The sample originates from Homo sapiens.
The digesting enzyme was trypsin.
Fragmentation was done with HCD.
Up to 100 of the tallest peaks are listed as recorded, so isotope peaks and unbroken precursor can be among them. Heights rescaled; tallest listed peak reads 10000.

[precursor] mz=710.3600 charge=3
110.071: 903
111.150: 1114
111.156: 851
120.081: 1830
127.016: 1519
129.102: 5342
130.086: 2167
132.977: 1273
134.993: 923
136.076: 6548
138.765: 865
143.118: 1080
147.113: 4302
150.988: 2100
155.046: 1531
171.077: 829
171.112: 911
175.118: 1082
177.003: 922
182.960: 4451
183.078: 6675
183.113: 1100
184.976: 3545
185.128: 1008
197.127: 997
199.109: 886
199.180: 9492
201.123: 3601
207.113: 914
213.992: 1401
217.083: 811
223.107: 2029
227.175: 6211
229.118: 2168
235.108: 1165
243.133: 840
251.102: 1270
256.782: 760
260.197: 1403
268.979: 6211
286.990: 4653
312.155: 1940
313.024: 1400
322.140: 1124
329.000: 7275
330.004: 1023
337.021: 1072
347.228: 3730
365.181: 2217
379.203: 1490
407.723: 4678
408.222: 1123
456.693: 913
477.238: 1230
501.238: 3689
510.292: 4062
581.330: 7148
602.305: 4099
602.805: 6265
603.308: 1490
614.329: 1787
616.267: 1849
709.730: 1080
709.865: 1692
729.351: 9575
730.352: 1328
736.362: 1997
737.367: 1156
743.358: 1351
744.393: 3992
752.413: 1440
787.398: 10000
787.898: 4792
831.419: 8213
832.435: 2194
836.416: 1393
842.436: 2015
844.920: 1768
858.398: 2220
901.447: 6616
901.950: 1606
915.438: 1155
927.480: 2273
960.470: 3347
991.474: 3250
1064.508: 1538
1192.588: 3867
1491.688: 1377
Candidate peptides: {"(ac)-ERIDTRNELESYAYSLK": "highly likely"}
Precursor error: +6.8 ppm; Matched intensity: 33%; Bond coverage: 11 of 16; Protein: Endoplasmic reticulum chaperone BiP (HSPA5, P11021); Protein positions: 557-573; Taxon: Homo sapiens; Neutral mass: 2128.058 Da
Explained peaks: 147.113 [y1], 260.197 [y2], 347.228 [y3], 510.292 [y4], 581.330 [y5], 744.393 [y6], 831.419 [y7], 960.470 [y8], 787.398 [y13(2+)], 844.920 [y14(2+)], 901.447 [y15(2+)], 129.102 [y1-H2O], 130.086 [y1-NH3], 322.140 [int. SYA], 501.238 [int. TRNE], 136.076 [imm. Y], 787.898 [y13(2+)+i], 901.950 [y15(2+)+i]